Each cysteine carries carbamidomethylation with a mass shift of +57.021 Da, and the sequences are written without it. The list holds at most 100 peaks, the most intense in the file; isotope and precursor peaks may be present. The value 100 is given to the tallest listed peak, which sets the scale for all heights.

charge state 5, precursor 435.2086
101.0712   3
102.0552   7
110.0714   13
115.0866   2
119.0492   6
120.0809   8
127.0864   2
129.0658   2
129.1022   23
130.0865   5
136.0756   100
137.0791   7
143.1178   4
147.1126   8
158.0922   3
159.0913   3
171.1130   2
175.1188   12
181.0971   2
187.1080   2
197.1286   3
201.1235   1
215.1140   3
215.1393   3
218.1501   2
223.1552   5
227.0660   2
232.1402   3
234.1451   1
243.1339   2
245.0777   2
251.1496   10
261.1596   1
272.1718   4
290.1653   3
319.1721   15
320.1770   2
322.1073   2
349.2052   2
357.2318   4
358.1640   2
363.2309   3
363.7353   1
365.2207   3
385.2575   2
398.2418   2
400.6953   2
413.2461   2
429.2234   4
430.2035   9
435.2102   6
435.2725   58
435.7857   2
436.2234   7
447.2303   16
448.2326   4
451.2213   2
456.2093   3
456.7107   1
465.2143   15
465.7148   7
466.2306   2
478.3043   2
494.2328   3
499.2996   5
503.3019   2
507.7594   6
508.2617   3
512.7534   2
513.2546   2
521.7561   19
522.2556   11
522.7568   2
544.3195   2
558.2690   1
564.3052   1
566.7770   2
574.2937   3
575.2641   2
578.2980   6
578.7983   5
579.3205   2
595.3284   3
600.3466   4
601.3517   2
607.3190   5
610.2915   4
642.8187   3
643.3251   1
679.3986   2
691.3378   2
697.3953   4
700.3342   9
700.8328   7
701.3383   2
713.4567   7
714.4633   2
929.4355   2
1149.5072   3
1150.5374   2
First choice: HLHSTHSELLEDYYQSGR
Chance of being right: 0.99
Formula: C94H138N28O32
Monoisotopic mass: 2171.0032 Da
Precursor error: +1.6 ppm
Intensity explained: 58%
Cleavages seen: 12 of 17
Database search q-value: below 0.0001
Protein: ATP-binding cassette sub-family D member 3 (Abcd3, P55096)
Protein positions: 345-362
Taxon: Mus musculus
Neutral mass: 2171.007 Da
Residues whose order the peaks leave open: H1-L2, H3-S7
Marked peaks:
- immonium Q, 101.0712
- immonium E, 102.0552
- immonium H, 110.0714
- immonium Y, 136.0756
- immonium Y iso1, 137.0791
- y1-NH3, 158.0922
- y1, 175.1188
- y2-NH3, 215.1140
- int EL-CO, 215.1393
- a2, 223.1552
- int ED-H2O, 227.0660
- y2, 232.1402
- int EL, 243.1339
- int ED, 245.0777
- b2, 251.1496
- y3, 319.1721
- y3 iso1, 320.1770
- b7^2, 400.6953
- y4-H2O, 429.2234
- y4-NH3, 430.2035
- parent^5, 435.2102
- y4, 447.2303
- y4 iso1, 448.2326
- b8-H2O^2, 456.2093
- b8-H2O^2 iso1, 456.7107
- b8^2, 465.2143
- b8^2 iso1, 465.7148
- b9-H2O^2, 512.7534
- b9-H2O^2 iso1, 513.2546
- b9^2, 521.7561
- b9^2 iso1, 522.2556
- b9^2 iso2, 522.7568
- b10^2, 578.2980
- b10^2 iso1, 578.7983
- y5, 610.2915
- b11^2, 642.8187
- b11^2 iso1, 643.3251
- b12^2, 700.3342
- b12^2 iso1, 700.8328
- b12^2 iso2, 701.3383

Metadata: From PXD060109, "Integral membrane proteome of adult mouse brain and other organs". organism=Mus musculus. Recorded for this sample: genotype: wild type; material: lung; extract: integral membrane fraction (carbonate-extracted); time: adult. Protein digestion was performed with trypsin.